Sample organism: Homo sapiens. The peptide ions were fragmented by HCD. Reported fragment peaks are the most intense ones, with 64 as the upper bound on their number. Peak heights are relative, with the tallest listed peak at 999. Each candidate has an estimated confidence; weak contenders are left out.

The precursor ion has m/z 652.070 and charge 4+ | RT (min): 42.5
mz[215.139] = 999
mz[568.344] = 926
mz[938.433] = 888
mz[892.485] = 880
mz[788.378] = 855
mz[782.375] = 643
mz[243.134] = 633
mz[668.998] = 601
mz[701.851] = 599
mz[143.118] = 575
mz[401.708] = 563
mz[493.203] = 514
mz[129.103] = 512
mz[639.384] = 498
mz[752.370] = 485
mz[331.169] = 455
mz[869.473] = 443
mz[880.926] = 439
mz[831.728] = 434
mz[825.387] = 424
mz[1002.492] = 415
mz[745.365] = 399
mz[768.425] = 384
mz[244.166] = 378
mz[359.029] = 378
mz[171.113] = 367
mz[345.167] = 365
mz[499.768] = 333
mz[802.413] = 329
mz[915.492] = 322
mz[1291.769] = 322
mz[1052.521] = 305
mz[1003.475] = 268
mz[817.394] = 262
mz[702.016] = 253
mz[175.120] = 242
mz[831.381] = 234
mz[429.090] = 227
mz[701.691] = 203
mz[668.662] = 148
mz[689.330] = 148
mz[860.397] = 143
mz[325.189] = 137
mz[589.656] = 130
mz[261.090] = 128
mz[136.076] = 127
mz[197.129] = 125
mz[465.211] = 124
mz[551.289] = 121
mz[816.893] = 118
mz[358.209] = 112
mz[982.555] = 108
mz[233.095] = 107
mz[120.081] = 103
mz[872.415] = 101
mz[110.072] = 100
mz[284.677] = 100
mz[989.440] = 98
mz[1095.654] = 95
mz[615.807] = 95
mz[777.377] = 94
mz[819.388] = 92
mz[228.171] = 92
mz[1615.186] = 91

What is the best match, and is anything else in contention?
LEEMVKDQETTAEQALEEEARR (99%)

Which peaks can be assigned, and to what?
175.120 y1, 215.139 a2, 243.134 b2, 551.289 y9++, 615.807 y10++, 668.662 y17+++, 701.691 y18+++, 701.851 y12++, 745.365 y19+++, 752.370 y13++, 788.378 y20+++, 816.893 y14++, 831.381 y21+++, 872.415 y15-NH3++, 880.926 y15++, 938.433 y16++, 1002.492 y17++